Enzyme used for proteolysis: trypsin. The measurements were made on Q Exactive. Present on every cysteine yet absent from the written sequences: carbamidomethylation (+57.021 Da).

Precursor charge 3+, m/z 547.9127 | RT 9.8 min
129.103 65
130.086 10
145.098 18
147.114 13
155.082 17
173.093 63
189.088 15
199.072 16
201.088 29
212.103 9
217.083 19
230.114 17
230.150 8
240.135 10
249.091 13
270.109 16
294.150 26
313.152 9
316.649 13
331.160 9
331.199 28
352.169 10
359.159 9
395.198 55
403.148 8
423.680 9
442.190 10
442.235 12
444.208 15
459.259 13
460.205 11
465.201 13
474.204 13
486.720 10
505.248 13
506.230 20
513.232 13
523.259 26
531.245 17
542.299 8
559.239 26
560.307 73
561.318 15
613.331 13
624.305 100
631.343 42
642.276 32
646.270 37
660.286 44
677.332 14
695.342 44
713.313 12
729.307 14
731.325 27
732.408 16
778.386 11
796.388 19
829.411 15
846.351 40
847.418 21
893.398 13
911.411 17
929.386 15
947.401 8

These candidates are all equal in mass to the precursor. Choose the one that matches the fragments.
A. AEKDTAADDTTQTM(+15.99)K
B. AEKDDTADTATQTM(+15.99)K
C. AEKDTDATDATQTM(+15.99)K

B: AEKDDTADTATQTM(+15.99)K.

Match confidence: 0.99
Identified fragments:
- y1, 147.11
- y2, 294.15
- y3, 395.20
- y4, 523.26
- y5, 624.31
- y6, 695.34
- y7, 796.39
- y8, 911.41
- b2, 201.09
- b4, 444.21
- b5, 559.24
- b6, 660.29
- b7, 731.33
- b8, 846.35
- b8 2+, 423.68
- b9, 947.40
- b9 2+, 474.20
- y1-H2O, 129.10
- y1-NH3, 130.09
- y2-CH4SO, 230.15
- y3-CH4SO, 331.20
- y4-CH4SO, 459.26
- y4-H2O, 505.25
- y4-NH3, 506.23
- y5-CH4SO, 560.31
- y6-CH4SO, 631.34
- y6-H2O, 677.33
- y7-H2O, 778.39
- y8-CH4SO, 847.42
- b6-H2O, 642.28
- b7-H2O, 713.31
- b9-H2O, 929.39
- b9-H2O 2+, 465.20
- a2, 173.09
- a5, 531.25
- DT-CO internal, 189.09
- DT-H2O internal, 199.07
- TQ-H2O internal, 212.10
- DT internal, 217.08
- TQ internal, 230.11
- TM(+15.99) internal, 249.09
- TQT-H2O internal, 313.15
- TQT internal, 331.16
- KDD internal, 359.16
- DDTA internal, 403.15
- KDDT internal, 460.21